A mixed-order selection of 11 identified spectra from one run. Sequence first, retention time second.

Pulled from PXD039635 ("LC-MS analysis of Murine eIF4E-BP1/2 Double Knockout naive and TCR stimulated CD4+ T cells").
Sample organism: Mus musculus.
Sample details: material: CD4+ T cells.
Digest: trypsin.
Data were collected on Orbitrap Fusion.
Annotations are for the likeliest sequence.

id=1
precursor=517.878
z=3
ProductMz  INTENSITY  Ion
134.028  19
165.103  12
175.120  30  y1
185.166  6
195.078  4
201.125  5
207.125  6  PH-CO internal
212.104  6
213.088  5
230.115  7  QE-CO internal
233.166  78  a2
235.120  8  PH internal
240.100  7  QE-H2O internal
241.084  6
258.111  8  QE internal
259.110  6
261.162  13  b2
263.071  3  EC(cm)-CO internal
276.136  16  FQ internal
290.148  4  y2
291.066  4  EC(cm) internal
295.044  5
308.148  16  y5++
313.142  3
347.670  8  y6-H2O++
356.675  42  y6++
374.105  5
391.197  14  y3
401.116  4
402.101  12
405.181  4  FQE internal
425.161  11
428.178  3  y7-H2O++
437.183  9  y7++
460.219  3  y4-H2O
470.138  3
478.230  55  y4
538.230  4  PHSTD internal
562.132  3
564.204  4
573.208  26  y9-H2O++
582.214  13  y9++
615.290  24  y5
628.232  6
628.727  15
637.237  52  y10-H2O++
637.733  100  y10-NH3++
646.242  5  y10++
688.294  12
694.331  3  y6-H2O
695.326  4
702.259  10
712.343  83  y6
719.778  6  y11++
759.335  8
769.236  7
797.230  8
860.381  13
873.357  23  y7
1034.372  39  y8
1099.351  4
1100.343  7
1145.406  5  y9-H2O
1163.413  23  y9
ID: LFQEC(cm)C(cm)PHSTDR
ID confidence: 99%
Alternative assignments: none
tR = 35.5 min

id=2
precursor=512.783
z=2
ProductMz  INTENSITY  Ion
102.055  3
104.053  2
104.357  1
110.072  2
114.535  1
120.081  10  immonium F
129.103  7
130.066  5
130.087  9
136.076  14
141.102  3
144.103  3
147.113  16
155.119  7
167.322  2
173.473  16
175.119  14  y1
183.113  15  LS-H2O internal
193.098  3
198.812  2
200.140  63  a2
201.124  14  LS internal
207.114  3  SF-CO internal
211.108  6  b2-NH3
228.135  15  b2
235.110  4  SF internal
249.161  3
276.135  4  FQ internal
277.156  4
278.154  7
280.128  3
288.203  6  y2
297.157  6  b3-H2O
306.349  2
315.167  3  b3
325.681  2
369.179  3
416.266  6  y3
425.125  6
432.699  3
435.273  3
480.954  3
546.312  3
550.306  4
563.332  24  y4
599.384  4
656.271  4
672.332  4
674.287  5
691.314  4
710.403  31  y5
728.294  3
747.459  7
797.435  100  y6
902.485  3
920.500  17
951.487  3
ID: NLSFFQLR
ID confidence: 99%
Alternative assignments: none
tR = 74.7 min

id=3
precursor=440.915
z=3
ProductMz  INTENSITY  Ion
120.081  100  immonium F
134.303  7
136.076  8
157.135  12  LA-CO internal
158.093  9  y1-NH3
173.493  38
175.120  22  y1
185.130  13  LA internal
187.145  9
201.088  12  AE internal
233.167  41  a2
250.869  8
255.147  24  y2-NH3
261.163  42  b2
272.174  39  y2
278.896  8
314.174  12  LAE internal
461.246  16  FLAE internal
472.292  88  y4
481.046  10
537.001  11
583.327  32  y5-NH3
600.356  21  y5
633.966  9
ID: LFLAEFQSIPR
ID confidence: 99%
Alternative assignments: none
tR = 80.1 min

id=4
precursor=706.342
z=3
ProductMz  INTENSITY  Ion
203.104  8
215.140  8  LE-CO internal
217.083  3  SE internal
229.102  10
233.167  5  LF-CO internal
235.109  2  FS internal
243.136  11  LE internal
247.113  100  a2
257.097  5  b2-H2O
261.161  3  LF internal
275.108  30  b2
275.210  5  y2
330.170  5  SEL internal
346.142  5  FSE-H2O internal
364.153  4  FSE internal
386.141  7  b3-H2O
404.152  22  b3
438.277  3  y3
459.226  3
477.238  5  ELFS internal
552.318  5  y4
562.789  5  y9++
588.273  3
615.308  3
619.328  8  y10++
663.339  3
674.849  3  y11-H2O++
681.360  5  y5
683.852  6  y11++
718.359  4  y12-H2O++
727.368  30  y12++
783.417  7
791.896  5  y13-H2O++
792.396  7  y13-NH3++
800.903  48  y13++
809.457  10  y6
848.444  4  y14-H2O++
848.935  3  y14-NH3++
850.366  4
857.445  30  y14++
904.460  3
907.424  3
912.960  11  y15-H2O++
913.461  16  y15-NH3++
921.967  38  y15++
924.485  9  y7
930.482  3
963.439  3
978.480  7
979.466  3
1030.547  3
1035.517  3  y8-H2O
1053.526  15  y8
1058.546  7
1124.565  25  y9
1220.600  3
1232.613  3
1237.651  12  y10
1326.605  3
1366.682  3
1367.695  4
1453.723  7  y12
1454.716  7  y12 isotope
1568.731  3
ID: C(cm)LELFSELAEDKENYKK
ID confidence: 99%
Alternative assignments: none
tR = 67.9 min

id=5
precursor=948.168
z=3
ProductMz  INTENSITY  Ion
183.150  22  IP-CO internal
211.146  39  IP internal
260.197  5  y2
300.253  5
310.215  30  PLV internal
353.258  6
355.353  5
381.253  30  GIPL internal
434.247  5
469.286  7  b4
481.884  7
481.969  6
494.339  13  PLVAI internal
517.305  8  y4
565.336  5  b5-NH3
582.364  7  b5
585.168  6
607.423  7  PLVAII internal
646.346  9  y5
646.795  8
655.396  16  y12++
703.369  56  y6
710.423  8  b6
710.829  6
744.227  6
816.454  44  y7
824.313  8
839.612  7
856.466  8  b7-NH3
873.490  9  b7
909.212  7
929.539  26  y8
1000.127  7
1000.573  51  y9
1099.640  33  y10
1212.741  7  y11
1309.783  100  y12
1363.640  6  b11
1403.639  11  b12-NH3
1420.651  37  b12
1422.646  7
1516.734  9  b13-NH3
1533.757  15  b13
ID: LLNQLQYC(cm)EEAGIPLVAIIGEQELK
ID confidence: 99%
Alternative assignments: none
tR = 107.3 min

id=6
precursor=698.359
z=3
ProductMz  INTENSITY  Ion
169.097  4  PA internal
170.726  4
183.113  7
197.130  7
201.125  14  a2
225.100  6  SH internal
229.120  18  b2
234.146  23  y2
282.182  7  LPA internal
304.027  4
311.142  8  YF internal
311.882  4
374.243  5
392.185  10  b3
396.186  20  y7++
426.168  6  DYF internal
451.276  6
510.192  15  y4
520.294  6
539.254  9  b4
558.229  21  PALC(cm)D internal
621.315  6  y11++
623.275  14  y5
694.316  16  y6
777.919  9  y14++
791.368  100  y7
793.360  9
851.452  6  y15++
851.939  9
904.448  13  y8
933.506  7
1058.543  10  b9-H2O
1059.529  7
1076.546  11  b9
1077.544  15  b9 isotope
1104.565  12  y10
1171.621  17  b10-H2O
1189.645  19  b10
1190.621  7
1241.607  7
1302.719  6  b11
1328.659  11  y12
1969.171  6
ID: LDYFLLSHSLLPALC(cm)DSK
ID confidence: 99%
Alternative assignments: none
tR = 96.9 min

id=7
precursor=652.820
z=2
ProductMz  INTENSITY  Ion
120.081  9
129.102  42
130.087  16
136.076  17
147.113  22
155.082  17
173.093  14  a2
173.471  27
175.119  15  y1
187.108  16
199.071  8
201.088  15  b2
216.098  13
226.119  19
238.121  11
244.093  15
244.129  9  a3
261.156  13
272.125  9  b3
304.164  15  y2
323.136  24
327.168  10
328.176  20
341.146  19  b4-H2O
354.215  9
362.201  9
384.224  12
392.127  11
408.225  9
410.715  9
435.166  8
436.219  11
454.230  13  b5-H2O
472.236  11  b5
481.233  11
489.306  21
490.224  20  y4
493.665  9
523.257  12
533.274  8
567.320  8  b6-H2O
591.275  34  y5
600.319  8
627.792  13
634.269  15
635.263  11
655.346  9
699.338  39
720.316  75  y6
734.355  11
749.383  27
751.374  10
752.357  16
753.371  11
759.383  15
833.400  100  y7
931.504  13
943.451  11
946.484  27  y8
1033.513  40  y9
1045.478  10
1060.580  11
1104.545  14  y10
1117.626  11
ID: EAASLLETGEER
ID confidence: 99%
Alternative assignments: none
tR = 43.8 min

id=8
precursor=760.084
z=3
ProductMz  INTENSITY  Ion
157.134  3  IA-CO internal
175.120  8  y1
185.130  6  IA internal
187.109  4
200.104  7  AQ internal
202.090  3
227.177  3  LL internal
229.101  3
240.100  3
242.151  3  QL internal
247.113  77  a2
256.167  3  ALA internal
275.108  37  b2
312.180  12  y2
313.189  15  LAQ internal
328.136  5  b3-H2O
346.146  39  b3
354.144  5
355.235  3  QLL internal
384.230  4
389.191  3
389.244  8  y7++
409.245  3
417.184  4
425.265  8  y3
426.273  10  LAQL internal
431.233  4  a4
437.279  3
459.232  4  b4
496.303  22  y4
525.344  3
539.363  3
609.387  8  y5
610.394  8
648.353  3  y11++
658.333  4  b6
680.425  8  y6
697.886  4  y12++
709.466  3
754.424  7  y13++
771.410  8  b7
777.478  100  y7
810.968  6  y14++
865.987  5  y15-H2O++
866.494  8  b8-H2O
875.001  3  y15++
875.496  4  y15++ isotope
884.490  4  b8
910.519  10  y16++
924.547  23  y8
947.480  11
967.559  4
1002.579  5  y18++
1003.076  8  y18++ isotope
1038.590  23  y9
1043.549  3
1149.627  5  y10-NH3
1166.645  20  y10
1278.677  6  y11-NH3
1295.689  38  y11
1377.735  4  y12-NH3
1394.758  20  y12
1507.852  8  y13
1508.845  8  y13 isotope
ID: C(cm)IALAQLLVEQNFPAIAIHR
ID confidence: 99%
Alternative assignments: none
tR = 102.0 min

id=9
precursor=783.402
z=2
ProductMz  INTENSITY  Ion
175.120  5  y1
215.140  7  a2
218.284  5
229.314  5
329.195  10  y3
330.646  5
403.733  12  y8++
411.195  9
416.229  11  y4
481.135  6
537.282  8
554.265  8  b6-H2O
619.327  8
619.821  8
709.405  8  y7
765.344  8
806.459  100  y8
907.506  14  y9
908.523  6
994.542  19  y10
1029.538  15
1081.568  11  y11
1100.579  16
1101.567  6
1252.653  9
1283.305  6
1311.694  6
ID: ELAGNSSTPPPVSPGR
ID confidence: 99%
Alternative assignments: none
tR = 34.4 min

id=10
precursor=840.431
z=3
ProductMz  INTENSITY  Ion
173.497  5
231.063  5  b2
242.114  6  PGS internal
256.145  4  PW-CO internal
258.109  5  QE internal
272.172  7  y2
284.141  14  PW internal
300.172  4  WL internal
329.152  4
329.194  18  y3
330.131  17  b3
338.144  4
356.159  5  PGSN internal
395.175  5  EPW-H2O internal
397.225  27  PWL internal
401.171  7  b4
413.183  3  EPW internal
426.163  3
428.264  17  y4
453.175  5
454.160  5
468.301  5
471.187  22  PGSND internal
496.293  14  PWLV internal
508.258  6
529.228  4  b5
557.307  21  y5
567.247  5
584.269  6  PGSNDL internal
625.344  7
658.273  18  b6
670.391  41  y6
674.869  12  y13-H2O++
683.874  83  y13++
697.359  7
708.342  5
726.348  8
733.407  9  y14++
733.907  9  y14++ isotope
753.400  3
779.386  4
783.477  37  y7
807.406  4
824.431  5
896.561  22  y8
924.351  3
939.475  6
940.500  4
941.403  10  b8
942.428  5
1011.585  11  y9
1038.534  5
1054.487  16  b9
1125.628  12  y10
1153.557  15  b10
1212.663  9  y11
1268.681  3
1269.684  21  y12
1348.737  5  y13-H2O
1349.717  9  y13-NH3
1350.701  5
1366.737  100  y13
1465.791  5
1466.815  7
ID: DDVAQEPWLVPGSNDLLLEVGPR
ID confidence: 99%
Alternative assignments: none
tR = 102.4 min

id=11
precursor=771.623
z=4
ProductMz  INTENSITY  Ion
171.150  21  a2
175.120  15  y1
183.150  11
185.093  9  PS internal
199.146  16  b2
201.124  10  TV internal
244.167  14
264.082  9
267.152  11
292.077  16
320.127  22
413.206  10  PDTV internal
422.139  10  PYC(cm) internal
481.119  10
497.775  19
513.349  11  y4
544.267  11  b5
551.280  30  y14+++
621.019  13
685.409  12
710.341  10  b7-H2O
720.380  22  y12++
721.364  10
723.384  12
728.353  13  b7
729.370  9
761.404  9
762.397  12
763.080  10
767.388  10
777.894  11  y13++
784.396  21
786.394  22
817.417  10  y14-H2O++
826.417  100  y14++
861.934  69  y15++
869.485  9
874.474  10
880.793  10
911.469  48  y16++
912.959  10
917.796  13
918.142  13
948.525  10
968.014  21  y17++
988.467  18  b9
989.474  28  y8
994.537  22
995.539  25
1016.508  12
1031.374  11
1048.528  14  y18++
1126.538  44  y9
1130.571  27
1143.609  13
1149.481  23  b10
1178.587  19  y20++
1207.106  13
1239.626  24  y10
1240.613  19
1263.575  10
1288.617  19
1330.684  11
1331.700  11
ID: VVETDPSPYC(cm)IVAPDTVIHC(cm)EGEPIKR
ID confidence: 99%
Alternative assignments: none
tR = 67.7 min